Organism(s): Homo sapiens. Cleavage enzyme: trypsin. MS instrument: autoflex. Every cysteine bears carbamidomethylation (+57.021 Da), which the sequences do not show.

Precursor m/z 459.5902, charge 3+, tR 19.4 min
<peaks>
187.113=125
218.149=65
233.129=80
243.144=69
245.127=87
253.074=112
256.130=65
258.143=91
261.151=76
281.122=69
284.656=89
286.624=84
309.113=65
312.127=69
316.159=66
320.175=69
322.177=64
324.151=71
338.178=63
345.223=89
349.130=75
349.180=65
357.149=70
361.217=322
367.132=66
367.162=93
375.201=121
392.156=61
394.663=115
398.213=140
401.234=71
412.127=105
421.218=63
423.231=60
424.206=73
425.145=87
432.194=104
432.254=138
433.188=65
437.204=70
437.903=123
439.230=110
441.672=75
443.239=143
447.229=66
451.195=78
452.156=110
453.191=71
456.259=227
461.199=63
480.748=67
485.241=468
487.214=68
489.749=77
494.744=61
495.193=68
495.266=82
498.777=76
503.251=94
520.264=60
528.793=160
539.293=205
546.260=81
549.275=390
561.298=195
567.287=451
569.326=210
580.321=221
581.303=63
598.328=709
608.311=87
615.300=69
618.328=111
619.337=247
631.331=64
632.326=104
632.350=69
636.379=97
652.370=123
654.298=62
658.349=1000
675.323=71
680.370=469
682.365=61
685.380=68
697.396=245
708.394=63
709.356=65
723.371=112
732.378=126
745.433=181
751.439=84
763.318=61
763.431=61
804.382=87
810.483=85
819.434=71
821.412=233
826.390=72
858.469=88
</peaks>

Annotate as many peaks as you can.
- 261.151: y2+ +NK
- 398.213: y3+ +H
- 485.241: y4+ +S
- 598.328: y5+ +L
- 697.396: y6+ +V
- 810.483: y7+ +L
- 338.178: b3+ +SHI
- 439.230: b4+ +T
- 567.287: b5+ +Q
- 680.370: b6+ +L
- 243.144: y2-H2O+
- 580.321: y5-H2O+
- 581.303: y5-NH3+
- 320.175: b3-H2O+
- 421.218: b4-H2O+
- 549.275: b5-H2O+
- 539.293: a5+

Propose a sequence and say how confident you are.
- SHITQLVLSHNK (98%)